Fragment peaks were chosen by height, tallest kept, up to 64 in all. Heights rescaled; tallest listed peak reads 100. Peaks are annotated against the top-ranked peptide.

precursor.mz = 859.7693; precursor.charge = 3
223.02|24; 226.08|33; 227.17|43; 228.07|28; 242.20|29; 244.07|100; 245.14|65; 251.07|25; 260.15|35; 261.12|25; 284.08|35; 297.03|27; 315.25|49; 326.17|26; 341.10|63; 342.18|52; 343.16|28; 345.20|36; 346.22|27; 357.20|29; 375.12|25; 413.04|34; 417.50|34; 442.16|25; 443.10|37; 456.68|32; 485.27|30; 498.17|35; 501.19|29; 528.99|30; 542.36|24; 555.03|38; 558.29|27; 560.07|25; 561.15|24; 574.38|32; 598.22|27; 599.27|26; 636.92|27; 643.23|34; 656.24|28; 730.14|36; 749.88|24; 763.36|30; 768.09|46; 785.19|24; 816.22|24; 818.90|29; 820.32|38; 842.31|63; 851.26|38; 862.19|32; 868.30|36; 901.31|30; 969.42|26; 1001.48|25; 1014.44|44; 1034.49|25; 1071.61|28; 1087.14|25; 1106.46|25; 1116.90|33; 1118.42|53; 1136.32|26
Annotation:
341.10 → y3 +HGK
969.42 → y10
485.27 → y10^2
315.25 → b2 +KW
443.10 → b3 +Q
558.29 → b4 +D
442.16 → b7^2 +LVL
574.38 → b9^2 +TY
Interpretation: KWQDLVLTYGWAFGSEGNALHGK
ID confidence: 0.98
Precursor mass error: +1.9 ppm; Intensity explained: 13%; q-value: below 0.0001; Protein: General stress protein 14 (ywrO, P80871); Organism: Bacillus subtilis

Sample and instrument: Sample organism: Bacillus subtilis subsp. subtilis NCIB 3610 = ATCC 6051 = DSM 10. Experimental condition: strain: NCIB 3610; material: pellicle biofilm cells; time: 28 h. Digestion enzyme: trypsin. Fragmentation | HCD. Low-resolution MS/MS; allow 0.5 m/z on fragment masses.